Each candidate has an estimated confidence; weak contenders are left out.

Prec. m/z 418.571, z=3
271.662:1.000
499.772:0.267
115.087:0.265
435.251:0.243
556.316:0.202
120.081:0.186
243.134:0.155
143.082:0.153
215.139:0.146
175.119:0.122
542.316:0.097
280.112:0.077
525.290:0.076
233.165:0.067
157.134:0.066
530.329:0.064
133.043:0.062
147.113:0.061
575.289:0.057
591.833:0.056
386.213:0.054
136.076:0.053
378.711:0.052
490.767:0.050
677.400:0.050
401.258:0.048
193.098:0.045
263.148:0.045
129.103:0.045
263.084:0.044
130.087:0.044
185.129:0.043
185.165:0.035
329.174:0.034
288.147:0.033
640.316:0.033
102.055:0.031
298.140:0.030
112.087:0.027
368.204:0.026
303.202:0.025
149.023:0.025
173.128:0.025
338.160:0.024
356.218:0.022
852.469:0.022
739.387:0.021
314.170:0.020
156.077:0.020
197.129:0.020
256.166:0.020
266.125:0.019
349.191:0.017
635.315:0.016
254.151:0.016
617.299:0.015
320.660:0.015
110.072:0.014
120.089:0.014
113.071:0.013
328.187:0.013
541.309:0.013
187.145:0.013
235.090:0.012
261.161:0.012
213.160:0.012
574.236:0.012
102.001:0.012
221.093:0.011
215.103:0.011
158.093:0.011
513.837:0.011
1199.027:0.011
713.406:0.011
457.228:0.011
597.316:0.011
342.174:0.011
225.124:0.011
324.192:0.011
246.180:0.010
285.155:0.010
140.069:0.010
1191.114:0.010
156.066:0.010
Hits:
- AALELVDPNRR | 0.99
Modifications: none; Calculated monoisotopic mass: 1252.6888 Da; Matched intensity: 70%; Order not fixed by the main ion series: P8-R10
Peak identities: 102.06 = E immonium, 112.09 = R-NH3 immonium, 115.09 = a2+, 143.08 = b2+, 157.13 = internal AL-CO, 158.09 = y1-NH3+, 175.12 = y1+, 185.13 = internal AL, 185.17 = internal LV-CO, 213.16 = internal LV, 215.10 = internal VD, 215.14 = internal LE-CO, 225.12 = internal LE-H2O, 243.13 = internal LE, 256.17 = b3+, 263.15 = y4-NH3++, 271.66 = y4++, 314.17 = internal ALE, 320.66 = y5-NH3++, 328.19 = internal LVD, 329.17 = y5++, 356.22 = internal LEL, 368.20 = internal PNR, 378.71 = y6++, 435.25 = y7++, 457.23 = internal ELVD, 490.77 = y8-H2O++, 499.77 = y8++, 525.29 = y4-NH3+, 542.32 = y4+, 556.32 = y9++, 591.83 = y10++, 640.32 = y5-NH3+, 739.39 = y6-NH3+, 852.47 = y7-NH3+

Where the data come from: Enzyme: trypsin. Spectra were recorded on Q Exactive HF using HCD fragmentation.